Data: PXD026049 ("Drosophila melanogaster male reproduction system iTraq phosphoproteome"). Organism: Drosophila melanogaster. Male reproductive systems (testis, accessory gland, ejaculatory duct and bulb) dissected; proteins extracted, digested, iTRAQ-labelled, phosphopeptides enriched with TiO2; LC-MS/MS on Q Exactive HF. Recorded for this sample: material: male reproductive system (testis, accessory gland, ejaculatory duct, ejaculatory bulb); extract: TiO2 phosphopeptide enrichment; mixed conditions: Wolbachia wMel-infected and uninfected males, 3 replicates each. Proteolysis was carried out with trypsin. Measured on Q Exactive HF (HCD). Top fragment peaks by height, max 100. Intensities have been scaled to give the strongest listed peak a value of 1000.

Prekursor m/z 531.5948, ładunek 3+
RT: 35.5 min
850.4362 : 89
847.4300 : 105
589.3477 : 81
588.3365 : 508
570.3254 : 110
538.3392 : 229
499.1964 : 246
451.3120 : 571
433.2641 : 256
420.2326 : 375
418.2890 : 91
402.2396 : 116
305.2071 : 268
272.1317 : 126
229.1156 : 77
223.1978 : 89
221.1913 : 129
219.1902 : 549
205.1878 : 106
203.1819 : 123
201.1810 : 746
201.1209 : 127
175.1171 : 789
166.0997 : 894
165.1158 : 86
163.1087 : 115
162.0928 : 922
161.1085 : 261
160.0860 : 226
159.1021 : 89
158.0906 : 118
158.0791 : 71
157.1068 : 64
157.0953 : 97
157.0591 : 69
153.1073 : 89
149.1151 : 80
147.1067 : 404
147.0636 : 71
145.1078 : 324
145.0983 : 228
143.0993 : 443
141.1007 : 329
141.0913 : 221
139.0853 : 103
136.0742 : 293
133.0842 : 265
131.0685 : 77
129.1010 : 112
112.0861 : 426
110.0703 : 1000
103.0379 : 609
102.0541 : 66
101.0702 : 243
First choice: [+304.2054]-DRS[+79.9663]FDSVINR (fairly high, 95%)
Elemental formula: C57[13C]7H106N20[15N]O24P
Calculated mass: 1591.7662 Da
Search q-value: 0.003
Assignments:
m/z 112.0861: Imm-R-NH3
m/z 157.1068: y1-H2O
m/z 158.0906: y1-NH3
m/z 175.1171: y1
m/z 272.1317: y2-NH3
m/z 305.2071: intact tag
m/z 402.2396: y3
m/z 420.2326: b1
m/z 570.3254: y5-H2O
m/z 588.3365: y5
m/z 850.4362: y7